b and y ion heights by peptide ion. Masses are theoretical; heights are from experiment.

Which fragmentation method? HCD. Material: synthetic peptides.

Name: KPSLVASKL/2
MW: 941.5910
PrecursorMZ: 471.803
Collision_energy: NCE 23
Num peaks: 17
132.102 16 y1+
226.155 19 b2+
260.197 15 y2+
342.208 2 b7++
347.229 8 y3+
406.255 52 b8++
407.755 40 y8++
418.266 14 y4+
426.271 10 b4+
517.334 13 y5+
525.340 22 b5+
596.377 37 b6+
630.419 6 y6+
683.409 95 b7+
717.451 29 y7+
811.504 27 b8+
814.503 100 y8+

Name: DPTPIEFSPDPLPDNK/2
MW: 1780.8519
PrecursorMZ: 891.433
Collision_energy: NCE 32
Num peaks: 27
147.113 4 y1+
213.087 27 b2+
261.156 23 y2+
314.135 39 b3+
376.183 5 y3+
411.187 5 b4+
448.230 1 y8++
473.235 100 y4+
524.271 7 b5+
586.320 3 y5+
653.314 8 b6+
683.372 69 y6+
734.870 21 y13++
785.393 2 y14++
798.399 3 y7+
800.383 6 b7+
833.920 1 y15++
887.415 10 b8+
895.452 34 y8+
982.484 27 y9+
1099.494 3 b10+
1129.552 22 y10+
1258.595 26 y11+
1309.631 4 b12+
1371.679 7 y12+
1468.732 34 y13+
1569.780 4 y14+

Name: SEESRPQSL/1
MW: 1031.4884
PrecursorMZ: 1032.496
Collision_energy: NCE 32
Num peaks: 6
217.082 15 b2+
346.124 14 b3+
444.245 79 y4+
589.258 91 b5+
687.378 100 y6+
816.421 37 y7+

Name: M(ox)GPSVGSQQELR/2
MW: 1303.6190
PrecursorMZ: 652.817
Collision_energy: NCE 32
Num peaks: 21
175.119 7 y1+
205.064 13 b2+
288.203 10 y2+
302.117 6 b3+
389.149 4 b4+
409.212 1 y7++
417.246 4 y3+
458.746 2 y8++
488.217 4 b5+
502.262 1 y9++
545.304 5 y4+
550.788 28 y10++
579.299 2 y11++
673.363 5 y5+
760.395 12 y6+
817.416 100 y7+
916.485 19 y8+
1003.517 14 y9+
1017.431 1 b10+
1100.569 14 y10+
1157.591 7 y11+

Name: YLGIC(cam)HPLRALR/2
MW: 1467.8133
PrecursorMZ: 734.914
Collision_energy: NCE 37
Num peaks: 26
175.119 100 y1+
277.155 54 b2+
288.203 8 y2+
334.176 84 b3+
359.240 19 y3+
363.243 4 y6++
431.772 17 y7++
447.260 5 b4+
511.787 18 y8++
555.797 3 b9++
568.329 7 y9++
591.316 4 b10++
596.840 26 y10++
607.291 3 b5+
628.425 2 y5+
647.858 3 b11++
653.382 20 y11++
725.478 30 y6+
744.350 17 b6+
862.537 9 y7+
954.487 3 b8+
1022.568 13 y8+
1110.588 7 b9+
1181.625 6 b10+
1192.673 8 y10+
1294.709 13 b11+

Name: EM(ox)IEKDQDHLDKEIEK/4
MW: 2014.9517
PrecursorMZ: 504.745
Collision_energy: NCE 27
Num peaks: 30
147.113 10 y1+
259.645 1 y4++
276.155 4 y2+
277.085 5 b2+
323.692 6 y5++
337.854 6 y8+++
376.196 1 y9+++
381.206 2 y6++
389.239 7 y3+
390.169 1 b3+
418.882 4 y10+++
437.748 6 y7++
457.225 4 y11+++
499.923 24 y12+++
506.277 15 y8++
518.282 6 y4+
542.937 30 y13+++
563.791 6 y9++
571.743 2 b9++
580.632 100 y14+++
623.956 10 b15+++
627.820 4 y10++
629.644 11 y15+++
646.377 3 y5+
685.333 13 y11++
749.381 12 y12++
761.404 5 y6+
813.902 6 y13++
870.909 1 b14++
874.488 2 y7+

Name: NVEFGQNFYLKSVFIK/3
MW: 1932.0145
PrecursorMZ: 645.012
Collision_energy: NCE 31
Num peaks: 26
147.113 58 y1+
204.136 1 y3++
214.119 100 b2+
260.197 38 y2+
343.161 39 b3+
361.234 2 y6++
407.265 41 y3+
417.776 2 y7++
490.230 2 b4+
499.308 4 y8++
506.334 9 y4+
547.251 1 b5+
572.842 5 y9++
593.366 41 y5+
629.863 14 y10++
693.893 12 y11++
721.461 30 y6+
722.403 67 y12++
795.938 67 y13++
834.545 29 y7+
860.459 70 y14++
909.993 2 y15++
997.608 39 y8+
1144.677 22 y9+
1258.719 24 y10+
1443.799 6 y12+

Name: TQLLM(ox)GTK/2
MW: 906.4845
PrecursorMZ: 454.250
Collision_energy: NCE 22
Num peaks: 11
147.113 6 y1+
230.114 67 b2+
305.182 4 y3+
343.198 14 b3+
403.726 6 y7++
452.217 8 y4+
456.282 3 b4+
565.301 25 y5+
678.385 100 y6+
761.386 3 b7+
806.444 3 y7+

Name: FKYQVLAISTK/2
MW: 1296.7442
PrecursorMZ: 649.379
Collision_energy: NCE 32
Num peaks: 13
147.113 29 y1+
248.160 12 y2+
276.171 51 b2+
335.193 32 y3+
439.234 26 b3+
448.277 17 y4+
519.314 25 y5+
575.845 41 y10++
632.398 38 y6+
731.466 28 y7+
859.525 33 y8+
963.566 5 b8+
1022.588 100 y9+

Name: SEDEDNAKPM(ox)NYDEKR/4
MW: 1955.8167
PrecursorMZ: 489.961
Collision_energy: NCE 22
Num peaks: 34
152.111 1 y2++
175.119 1 y1+
216.632 2 y3++
217.082 23 b2+
303.214 1 y2+
332.109 2 b3+
355.677 1 y5++
356.831 1 y8+++
399.529 1 y9+++
412.698 1 y6++
423.208 1 y10+++
432.257 1 y3+
461.151 1 b4+
461.222 2 y11+++
486.216 1 y7++
499.565 4 y12+++
534.743 6 y8++
542.579 5 y13+++
547.283 2 y4+
567.224 1 b10++
576.178 1 b5+
580.921 100 y14+++
598.790 2 y9++
623.935 5 y15+++
634.309 2 y10++
690.221 1 b6+
691.330 3 y11++
710.347 1 y5+
748.844 9 y12++
761.258 1 b7+
763.291 1 b13++
813.365 1 y13++
824.390 1 y6+
1068.478 1 y8+

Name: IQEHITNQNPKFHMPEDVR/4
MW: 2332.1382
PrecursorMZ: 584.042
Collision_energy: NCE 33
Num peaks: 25
175.119 21 y1+
242.150 13 b2+
274.187 99 y2+
308.158 44 y5++
373.679 3 y6++
389.214 4 y3+
418.717 3 b7++
442.208 3 y7++
508.251 16 b4+
518.257 13 y4+
609.305 5 y15+++
615.310 100 y5+
621.336 9 b5+
628.316 14 y10++
685.338 5 y11++
687.327 4 b17+++
725.875 6 b12++
746.350 15 y6+
794.405 24 b13++
806.388 17 y13++
856.912 14 y14++
883.409 12 y7+
964.485 4 b8+
1030.477 11 y8+
1030.486 11 b17++

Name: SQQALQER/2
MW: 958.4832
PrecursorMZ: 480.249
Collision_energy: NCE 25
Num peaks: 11
175.119 100 y1+
216.098 31 b2+
304.162 2 y2+
344.156 5 b3+
372.704 5 y6++
415.194 4 b4+
432.220 6 y3+
545.304 11 y4+
616.341 19 y5+
744.400 43 y6+
785.379 65 b7+

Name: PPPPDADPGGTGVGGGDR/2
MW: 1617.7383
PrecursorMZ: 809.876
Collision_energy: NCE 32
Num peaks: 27
175.119 5 y1+
195.113 9 b2+
292.166 1 b3+
404.189 1 y4+
461.210 1 y5+
465.225 1 y11++
504.245 7 b5+
560.279 1 y6+
575.282 1 b6+
617.300 1 y7+
664.297 8 y15++
690.309 20 b7+
712.824 100 y16++
718.348 1 y8+
761.350 63 y17++
775.369 1 y9+
832.391 1 y10+
929.444 61 y11+
1002.453 1 b11+
1044.470 2 y12+
1115.508 6 y13+
1158.543 1 b13+
1230.535 2 y14+
1327.587 6 y15+
1424.640 12 y16+
1444.634 1 b17+
1521.693 1 y17+